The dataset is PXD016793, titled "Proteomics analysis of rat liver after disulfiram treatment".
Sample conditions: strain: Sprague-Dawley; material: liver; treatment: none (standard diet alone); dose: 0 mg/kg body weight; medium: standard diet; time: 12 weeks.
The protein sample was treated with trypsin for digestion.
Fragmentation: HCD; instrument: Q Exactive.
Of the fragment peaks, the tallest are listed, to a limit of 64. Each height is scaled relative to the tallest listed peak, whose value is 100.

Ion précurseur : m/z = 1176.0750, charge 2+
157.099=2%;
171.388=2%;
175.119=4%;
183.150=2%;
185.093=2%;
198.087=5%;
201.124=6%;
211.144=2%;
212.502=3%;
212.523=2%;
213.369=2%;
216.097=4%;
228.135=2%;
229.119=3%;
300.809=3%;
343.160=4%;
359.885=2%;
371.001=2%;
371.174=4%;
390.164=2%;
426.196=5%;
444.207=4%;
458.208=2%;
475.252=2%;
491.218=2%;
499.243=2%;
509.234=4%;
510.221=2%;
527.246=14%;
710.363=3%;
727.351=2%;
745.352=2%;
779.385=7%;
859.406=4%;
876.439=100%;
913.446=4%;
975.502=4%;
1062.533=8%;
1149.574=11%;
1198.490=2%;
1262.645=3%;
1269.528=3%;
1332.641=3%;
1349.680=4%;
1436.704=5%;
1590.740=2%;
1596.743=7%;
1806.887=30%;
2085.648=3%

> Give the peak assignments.
175.119  y1
779.385  y6
876.439  y7
975.502  y8
1062.533  y9
1149.574  y10
1262.645  y11
1349.680  y12
1436.704  y13
1596.743  y14
1806.887  y16
229.119  b2
343.160  b3
444.207  b4
859.406  y7-NH3
1332.641  y12-NH3
426.196  b4-H2O
527.246  b5-H2O
201.124  a2
183.150  int. PI-CO
198.087  int. NT-H2O
211.144  int. PI
216.097  int. NT
228.135  int. IN
371.174  int. PIC[Carbamidomethyl]
458.208  int. PIC[Carbamidomethyl]S

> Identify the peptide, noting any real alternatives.
1. DINTTPIC[Carbamidomethyl]SSLSSVPPTFQMR: high

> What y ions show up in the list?
y1, y6, y7, y8, y9, y10, y11, y12, y13, y14 and y16.